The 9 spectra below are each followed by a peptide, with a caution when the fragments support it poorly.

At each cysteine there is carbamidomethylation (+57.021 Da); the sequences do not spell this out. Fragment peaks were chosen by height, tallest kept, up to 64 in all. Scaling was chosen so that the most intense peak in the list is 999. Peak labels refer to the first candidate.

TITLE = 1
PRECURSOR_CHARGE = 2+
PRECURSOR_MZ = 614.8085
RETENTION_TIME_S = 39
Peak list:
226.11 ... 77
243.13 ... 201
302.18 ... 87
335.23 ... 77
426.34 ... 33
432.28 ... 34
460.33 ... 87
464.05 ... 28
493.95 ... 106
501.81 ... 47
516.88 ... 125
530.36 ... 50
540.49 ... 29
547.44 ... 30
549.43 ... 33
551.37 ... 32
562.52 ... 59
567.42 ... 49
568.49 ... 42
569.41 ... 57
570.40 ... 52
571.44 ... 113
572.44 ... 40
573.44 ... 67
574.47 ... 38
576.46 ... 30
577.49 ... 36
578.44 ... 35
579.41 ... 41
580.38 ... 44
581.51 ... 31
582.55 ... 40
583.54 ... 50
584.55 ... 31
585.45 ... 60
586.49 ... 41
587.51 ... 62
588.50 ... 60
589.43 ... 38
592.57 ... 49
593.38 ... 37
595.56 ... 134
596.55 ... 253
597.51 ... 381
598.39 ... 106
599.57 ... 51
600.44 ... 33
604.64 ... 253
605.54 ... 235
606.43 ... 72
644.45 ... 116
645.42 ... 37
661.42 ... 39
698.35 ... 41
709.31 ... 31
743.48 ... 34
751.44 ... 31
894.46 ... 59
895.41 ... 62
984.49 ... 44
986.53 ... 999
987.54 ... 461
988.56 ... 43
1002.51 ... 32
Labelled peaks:
432.28  y4
547.44  y5
661.42  y6
986.53  y9
493.95  y9++
243.13  b2
530.36  y5-NH3
644.45  y6-NH3
226.11  b2-NH3
645.42  y6-NH3 M+1
987.54  y9 M+1
Leading candidate: NQPDLNDATIK (90%)

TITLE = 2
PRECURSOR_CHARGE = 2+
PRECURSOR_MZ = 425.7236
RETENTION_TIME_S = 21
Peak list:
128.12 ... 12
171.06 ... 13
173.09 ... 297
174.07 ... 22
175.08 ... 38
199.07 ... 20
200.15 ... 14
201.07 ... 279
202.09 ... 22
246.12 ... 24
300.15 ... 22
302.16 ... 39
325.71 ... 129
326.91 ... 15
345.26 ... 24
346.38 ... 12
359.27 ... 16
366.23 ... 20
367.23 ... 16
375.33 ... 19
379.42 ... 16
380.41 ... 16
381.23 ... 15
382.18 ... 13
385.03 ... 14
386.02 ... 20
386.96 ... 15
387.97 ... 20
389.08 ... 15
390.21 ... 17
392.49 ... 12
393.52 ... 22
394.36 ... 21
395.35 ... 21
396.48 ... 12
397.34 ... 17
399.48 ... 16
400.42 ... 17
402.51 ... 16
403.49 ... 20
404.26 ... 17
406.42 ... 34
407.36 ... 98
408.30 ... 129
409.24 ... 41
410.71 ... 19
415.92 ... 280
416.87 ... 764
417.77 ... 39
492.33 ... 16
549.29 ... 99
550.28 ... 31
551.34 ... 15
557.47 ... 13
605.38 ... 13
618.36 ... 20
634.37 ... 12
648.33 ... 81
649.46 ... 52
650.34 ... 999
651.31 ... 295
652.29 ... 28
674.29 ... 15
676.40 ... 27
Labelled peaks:
175.08  y1
246.12  y2
345.26  y3
549.29  y5
650.34  y6
325.71  y6++
201.07  b2
302.16  b3
676.40  b7
173.09  a2
648.33  a7
416.87  precursor-H2O++
550.28  y5 M+1
651.31  y6 M+1
Leading candidate: TVTGM[+15.9949]VAR (99%)

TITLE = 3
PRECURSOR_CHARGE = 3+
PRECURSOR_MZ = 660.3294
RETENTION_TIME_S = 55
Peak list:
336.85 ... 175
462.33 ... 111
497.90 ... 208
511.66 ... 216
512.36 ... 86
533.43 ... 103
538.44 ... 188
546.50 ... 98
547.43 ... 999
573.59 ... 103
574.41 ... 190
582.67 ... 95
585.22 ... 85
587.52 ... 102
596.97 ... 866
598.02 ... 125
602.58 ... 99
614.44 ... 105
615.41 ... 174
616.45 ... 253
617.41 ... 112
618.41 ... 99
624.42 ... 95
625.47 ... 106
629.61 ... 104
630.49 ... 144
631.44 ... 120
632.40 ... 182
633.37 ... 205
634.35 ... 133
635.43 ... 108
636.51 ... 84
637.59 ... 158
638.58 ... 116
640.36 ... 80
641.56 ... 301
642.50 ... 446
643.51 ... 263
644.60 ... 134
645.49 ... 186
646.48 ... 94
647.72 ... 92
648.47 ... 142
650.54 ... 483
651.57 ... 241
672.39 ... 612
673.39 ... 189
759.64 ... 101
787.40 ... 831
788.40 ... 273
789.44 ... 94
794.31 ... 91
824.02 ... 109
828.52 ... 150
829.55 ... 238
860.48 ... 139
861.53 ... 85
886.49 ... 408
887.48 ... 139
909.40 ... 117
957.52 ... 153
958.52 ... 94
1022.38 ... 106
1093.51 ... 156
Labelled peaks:
462.33  y4
672.39  y6
336.85  y6++
787.40  y7
886.49  y8
957.52  y9
624.42  b7
794.31  b9
909.40  b10
1022.38  b11
1093.51  b12
547.43  b12++
596.97  b13++
759.64  b16++
824.02  b17++ or y16-H2O++
673.39  y6 M+1
788.40  y7 M+1
887.48  y8 M+1
958.52  y9 M+1
Leading candidate: VGTGHGDAVDIAVDPIEGTR (99%)

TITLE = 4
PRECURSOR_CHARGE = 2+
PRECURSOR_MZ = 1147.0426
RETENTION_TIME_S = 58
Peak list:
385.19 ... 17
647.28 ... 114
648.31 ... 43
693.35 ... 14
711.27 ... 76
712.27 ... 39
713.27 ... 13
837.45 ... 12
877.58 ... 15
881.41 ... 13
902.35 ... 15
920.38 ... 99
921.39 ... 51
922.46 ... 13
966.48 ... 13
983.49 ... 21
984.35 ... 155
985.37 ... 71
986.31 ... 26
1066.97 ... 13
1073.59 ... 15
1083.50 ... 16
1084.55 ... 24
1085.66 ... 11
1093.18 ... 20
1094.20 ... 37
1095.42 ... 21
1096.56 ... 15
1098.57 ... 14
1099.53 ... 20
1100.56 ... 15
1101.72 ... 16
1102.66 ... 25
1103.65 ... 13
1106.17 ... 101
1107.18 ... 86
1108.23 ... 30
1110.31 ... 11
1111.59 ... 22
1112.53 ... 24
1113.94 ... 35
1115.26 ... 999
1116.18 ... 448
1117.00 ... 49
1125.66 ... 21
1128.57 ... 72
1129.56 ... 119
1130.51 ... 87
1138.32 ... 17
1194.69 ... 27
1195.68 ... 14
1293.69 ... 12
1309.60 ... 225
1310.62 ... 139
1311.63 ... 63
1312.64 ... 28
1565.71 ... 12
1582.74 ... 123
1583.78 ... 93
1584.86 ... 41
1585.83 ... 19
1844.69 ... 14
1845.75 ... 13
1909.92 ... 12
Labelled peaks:
711.27  y7
984.35  y10
1099.53  y11
385.19  b3
881.41  b7
1194.69  b10
1309.60  b11
1582.74  b14
647.28  y13-H2O++
712.27  y7 M+1
985.37  y10 M+1
1100.56  y11 M+1
1195.68  b10 M+1
1310.62  b11 M+1
1583.78  b14 M+1
Leading candidate: RVEPWNVTLVDTGDSSM[+15.9949]TGGR (90%)

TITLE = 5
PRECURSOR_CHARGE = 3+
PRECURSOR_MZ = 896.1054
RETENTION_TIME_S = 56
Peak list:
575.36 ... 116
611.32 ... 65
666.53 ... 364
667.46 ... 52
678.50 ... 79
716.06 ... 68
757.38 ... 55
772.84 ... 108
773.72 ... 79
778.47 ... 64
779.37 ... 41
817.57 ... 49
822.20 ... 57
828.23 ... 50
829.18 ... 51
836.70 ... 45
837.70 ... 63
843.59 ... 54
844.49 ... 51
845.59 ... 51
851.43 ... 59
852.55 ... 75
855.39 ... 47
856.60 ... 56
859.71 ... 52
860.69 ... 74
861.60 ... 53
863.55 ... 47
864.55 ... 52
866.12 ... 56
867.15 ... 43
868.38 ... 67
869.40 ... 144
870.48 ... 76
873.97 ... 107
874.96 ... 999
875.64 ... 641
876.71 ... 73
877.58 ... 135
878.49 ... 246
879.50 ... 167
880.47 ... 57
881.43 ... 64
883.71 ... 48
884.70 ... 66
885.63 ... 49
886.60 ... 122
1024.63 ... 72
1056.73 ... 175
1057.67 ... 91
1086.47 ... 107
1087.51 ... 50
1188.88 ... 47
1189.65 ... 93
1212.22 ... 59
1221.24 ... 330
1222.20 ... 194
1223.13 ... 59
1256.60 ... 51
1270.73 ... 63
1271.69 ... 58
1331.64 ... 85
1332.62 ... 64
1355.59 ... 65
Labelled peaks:
575.36  y5
1331.64  y12
666.53  y12++
716.06  y13++
772.84  y14++
611.32  b5
886.60  b7
1256.60  b10
1355.59  b11
678.50  b11++
1056.73  b18++
1221.24  b21++
1270.73  b22++
868.38  b7-H2O
869.40  b7-NH3
870.48  b7-NH3 M+1
1332.62  y12 M+1
Leading candidate: [-17.0265]-QLEQEQM[+15.9949]KQNVPSFRPGDTVEVK (99%)

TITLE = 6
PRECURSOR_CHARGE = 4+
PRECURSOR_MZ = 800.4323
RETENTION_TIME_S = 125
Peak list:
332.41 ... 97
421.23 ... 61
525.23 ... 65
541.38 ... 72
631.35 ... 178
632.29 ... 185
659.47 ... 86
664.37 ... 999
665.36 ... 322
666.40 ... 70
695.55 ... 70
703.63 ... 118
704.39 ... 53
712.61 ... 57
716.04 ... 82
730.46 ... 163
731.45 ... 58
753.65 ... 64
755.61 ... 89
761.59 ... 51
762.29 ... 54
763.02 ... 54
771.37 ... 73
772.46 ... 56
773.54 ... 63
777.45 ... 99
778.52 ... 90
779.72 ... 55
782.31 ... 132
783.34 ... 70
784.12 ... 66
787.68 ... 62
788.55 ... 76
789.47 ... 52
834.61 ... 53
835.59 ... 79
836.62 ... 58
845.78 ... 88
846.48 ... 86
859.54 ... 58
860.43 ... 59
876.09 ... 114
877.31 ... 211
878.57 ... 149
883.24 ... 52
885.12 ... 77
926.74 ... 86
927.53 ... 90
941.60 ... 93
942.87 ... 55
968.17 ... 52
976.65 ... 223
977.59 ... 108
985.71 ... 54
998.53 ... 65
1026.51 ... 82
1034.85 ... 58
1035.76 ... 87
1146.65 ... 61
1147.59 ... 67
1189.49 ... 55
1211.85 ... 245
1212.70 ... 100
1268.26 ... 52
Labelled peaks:
664.37  y6
777.45  y7
716.04  y13++
845.78  y16++
859.54  b8
1146.65  b11
755.61  b14++
885.12  b17++
941.60  b18++
1268.26  b24++
876.09  b17-H2O++
631.35  a6
659.47  b6 or y12++
665.36  y6 M+1
Leading candidate: YGLPEVTVSSLSLYTSAILEANLLPPPEPK (90%)

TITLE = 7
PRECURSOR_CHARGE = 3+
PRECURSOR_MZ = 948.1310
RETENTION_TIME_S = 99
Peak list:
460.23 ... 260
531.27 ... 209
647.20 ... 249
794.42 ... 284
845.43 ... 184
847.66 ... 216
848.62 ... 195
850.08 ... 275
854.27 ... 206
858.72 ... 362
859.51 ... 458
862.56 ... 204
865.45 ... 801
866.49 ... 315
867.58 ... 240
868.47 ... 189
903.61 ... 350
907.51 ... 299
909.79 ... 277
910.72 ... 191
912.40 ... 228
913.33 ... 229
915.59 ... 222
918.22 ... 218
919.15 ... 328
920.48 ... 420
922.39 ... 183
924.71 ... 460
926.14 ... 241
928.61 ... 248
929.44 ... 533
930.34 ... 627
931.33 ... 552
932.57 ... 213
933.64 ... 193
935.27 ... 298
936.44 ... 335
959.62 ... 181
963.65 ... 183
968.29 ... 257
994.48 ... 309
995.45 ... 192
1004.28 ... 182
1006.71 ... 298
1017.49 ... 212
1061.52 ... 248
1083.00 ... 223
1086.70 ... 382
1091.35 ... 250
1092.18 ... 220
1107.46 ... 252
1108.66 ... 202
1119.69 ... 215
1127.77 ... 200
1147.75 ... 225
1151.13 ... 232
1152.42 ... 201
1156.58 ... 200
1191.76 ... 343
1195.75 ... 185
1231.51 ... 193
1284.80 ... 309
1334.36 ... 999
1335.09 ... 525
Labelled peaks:
865.45  y8
994.48  y9
1107.46  y10
845.43  b9
959.62  b10
924.71  b19++
1335.09  b27++
859.51  b18-H2O++
460.23  y4 or b5
531.27  y5 or b6
1147.75  b23-H2O++ or y22-H2O++
1156.58  y22++ or b23++
866.49  y8 M+1
995.45  y9 M+1
Leading candidate: AAFVAAQEGNASDALFTAIEGNYADAVR (45%); else AAFVAAQQGNASDALFTAIEGNYADAVR picked at isotope +1 (40%); else AAFVAAQQGNASEALFTGIEGNYADAVR picked at isotope +1 (5%)
The evidence is split between these peptides.

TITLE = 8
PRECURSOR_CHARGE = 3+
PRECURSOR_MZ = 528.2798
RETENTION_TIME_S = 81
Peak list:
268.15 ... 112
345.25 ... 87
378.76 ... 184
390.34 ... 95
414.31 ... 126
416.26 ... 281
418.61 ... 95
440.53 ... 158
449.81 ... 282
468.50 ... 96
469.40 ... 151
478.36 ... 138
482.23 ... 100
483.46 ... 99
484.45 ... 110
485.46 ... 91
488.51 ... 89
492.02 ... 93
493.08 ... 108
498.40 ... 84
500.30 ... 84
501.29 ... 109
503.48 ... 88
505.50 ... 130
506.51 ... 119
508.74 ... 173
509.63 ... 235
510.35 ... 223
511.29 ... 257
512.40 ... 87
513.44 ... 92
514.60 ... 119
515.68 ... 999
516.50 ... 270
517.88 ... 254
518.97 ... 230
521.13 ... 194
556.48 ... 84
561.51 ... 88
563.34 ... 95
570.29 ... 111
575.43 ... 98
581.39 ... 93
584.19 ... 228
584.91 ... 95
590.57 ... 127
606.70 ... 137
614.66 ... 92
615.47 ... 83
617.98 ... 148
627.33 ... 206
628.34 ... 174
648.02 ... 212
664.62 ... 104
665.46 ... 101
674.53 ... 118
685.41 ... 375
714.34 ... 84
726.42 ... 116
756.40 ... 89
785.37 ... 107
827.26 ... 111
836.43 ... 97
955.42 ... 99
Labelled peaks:
416.26  y4
685.41  y7
756.40  y8
378.76  y8++
714.34  b7
414.31  b8++
449.81  b9++
955.42  b10
478.36  b10++
Leading candidate: EAGIDEVIAGVLPDGK (90%)

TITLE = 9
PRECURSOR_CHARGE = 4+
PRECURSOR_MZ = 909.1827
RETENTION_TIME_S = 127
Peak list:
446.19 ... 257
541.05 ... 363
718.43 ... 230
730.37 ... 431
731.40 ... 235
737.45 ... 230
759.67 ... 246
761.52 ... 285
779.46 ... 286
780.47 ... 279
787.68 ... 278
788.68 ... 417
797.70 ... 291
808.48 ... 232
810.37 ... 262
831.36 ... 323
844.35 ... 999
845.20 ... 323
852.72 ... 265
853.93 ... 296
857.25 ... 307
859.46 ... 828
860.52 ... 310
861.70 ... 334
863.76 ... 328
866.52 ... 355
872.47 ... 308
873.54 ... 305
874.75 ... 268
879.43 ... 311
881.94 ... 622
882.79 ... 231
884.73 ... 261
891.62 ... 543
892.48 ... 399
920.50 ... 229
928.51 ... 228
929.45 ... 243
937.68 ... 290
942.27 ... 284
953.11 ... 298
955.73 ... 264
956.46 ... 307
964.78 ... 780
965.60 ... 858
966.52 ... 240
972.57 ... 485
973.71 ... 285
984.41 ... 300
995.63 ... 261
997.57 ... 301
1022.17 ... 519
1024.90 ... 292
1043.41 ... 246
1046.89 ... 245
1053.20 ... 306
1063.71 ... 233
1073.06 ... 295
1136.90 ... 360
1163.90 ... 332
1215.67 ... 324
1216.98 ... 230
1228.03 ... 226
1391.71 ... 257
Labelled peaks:
446.19  y4
730.37  y7
859.46  y8
972.57  y9
984.41  b10
1215.67  b13
881.94  b18++
955.73  b19++
844.35  b17-H2O++
1136.90  y20++ or b22++
731.40  y7 M+1
860.52  y8 M+1
973.71  y9 M+1
Leading candidate: GAGELLGEEQSGSM[+15.9949]ETIGFSLYM[+15.9949]ELLENAVDALK (90%)

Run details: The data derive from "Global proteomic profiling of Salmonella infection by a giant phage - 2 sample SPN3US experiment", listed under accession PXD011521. Proteins were digested with trypsin. These spectra were measured on LTQ Orbitrap Velos. Fragments were measured at unit resolution, so match them within 0.5 m/z.